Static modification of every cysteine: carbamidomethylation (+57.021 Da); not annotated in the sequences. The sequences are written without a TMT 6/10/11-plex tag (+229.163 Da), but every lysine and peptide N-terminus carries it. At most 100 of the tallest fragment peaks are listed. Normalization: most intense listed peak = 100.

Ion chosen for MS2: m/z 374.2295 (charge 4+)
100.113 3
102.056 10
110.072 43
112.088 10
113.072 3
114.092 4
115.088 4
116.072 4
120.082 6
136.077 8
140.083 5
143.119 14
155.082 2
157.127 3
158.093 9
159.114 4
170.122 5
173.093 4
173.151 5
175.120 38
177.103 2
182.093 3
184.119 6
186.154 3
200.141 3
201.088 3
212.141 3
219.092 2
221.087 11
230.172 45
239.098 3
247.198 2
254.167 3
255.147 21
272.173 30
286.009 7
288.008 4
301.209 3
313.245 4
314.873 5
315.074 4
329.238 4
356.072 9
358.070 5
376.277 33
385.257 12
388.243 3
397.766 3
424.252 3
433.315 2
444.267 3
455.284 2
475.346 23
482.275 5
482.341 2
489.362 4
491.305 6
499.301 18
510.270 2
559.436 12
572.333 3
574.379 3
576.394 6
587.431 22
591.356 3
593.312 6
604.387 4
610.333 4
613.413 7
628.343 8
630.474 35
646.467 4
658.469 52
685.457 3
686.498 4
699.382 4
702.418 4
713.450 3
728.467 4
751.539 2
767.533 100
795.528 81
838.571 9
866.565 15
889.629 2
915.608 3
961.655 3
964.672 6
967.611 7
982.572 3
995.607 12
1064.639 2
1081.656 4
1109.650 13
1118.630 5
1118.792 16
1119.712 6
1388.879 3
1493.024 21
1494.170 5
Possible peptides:
#1 KAHAENLPR | 0.99
Chemical formula: C60[13C]8H114N18[15N]2O17; Theoretical neutral mass: 1492.8880 Da; Error: +0.6 ppm; Cleavages seen: 8 of 8; Protein match: oligopeptidase A (dcp, Q0KBW6); Species: Cupriavidus necator; Order taken from the database: none
Fragment assignments: 175.120 y1, 272.173 y2, 385.257 y3, 499.301 y4, 628.343 y5, 699.382 y6, 587.431 b1, 658.469 b2, 795.528 b3, 866.565 b4, 995.607 b5, 1109.650 b6, 158.093 y1-NH3, 255.147 y2-NH3, 482.275 y4-NH3, 610.333 y5-H2O, 559.436 a1, 630.474 a2, 767.533 a3, 838.571 a4, 967.611 a5, 1081.656 a6, 173.093 int AE-CO, 201.088 int AE, 102.056 Imm-E, 110.072 Imm-H, 112.088 Imm-R-NH3, 230.172 cleaved tag

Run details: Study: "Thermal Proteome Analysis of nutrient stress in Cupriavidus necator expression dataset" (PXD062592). The sample derives from Cupriavidus necator H16. The sample: strain: H16; material: cells. Peptides were generated by digestion with trypsin. Measurements were performed with Q Exactive as the instrument. These are deconvoluted peaks, so an ion of higher charge, the precursor included, can appear at its 1+ m/z.